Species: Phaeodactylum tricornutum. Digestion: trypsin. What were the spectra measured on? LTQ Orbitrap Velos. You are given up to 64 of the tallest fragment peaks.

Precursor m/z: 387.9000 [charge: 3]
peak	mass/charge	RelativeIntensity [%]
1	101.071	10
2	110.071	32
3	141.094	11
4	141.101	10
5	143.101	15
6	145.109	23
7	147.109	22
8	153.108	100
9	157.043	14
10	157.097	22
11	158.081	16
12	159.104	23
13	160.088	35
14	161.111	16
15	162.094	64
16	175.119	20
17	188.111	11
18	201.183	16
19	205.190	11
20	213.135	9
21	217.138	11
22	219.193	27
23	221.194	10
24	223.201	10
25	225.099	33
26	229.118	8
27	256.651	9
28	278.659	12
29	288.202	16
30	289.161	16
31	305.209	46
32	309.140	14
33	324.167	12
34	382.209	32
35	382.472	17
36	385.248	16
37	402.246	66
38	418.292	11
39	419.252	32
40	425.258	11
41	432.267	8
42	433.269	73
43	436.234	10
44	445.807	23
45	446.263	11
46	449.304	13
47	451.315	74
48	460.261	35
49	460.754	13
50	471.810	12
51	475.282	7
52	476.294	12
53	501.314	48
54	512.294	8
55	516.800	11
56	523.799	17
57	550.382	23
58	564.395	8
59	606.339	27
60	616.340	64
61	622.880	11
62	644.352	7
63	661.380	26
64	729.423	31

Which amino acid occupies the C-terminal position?
It is arginine (R).

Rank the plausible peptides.
[+304.2054]-QLDVLNR [0.99]

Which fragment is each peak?
175.119 → y1
289.161 → y2
402.246 → y3
501.314 → y4
616.340 → y5
729.423 → y6
433.269 → b1
661.380 → b3
644.352 → b3-17
101.071 → imm Q